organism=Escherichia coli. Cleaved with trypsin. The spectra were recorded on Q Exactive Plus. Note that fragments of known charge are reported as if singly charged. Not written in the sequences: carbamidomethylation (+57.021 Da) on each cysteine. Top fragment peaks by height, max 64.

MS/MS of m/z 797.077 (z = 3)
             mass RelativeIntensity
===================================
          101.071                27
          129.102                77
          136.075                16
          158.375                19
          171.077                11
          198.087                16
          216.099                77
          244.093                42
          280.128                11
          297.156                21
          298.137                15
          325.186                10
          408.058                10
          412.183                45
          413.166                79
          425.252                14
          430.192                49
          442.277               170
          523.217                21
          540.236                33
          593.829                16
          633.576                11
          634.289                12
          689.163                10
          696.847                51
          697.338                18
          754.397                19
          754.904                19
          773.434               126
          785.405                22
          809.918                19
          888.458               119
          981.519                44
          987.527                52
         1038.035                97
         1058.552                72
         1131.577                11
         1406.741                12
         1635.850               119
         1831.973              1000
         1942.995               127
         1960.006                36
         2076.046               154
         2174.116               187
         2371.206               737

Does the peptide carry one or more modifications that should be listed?
No, there is none to report.

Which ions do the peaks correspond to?
y4 at 442.277 | y7 at 773.434 | y8 at 888.458 | y9 at 987.527 | y10 at 1058.552 | y11^2 at 593.829 | y13 at 1406.741 | y14^2 at 754.397 | y15 at 1635.850 | y17 at 1831.973 | y18 at 1960.006 | y19^2 at 1038.035 | y20 at 2174.116 | b2 at 216.099 | b4 at 430.192 | y4-17 at 425.252 | y15-17^2 at 809.918 | y18-17 at 1942.995 | b2-18 at 198.087 | b3-18 at 297.156 | b3-17 at 298.137 | b4-18 at 412.183 | b4-17 at 413.166 | b5-18 at 540.236 | a1 at 101.071 | int DQ at 244.093 | int QPV at 325.186 | Y immonium at 136.075 | y14^2 13C at 754.904

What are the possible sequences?
QSVDQPVQTGYKAVDSMIPIGR (confidence 99%)

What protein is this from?
ATP synthase subunit alpha (atpA, P0ABB2), residues 140 to 161.